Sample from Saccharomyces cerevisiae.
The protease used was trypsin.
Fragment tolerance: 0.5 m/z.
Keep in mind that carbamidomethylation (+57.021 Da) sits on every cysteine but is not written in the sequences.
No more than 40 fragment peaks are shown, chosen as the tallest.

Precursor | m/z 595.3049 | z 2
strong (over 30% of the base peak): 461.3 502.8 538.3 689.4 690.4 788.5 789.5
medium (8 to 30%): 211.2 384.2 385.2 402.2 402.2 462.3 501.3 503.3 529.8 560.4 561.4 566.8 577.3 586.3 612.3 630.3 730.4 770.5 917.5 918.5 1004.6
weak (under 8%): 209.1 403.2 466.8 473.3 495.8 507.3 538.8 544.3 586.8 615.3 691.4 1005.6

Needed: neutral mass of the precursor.
The m/z less the proton mass (1.00728), all multiplied by 2, is 1188.595 Da.

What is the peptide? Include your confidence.
GGASEVEVGEKK - 0.99

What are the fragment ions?
384.2 -> b5-H2O; 402.2 -> b5; 461.3 -> y4; 462.3 -> y4 13C; 473.3 -> a6; 501.3 -> b6; 502.8 -> y9^2; 538.3 -> y10^2; 560.4 -> y5; 566.8 -> y11^2; 586.3 -> parent-H2O^2; 612.3 -> b7-H2O; 630.3 -> b7; 689.4 -> y6; 690.4 -> y6 13C; 770.5 -> y7-H2O; 788.5 -> y7; 789.5 -> y7 13C; 917.5 -> y8; 918.5 -> y8 13C; 1004.6 -> y9; 1005.6 -> y9 13C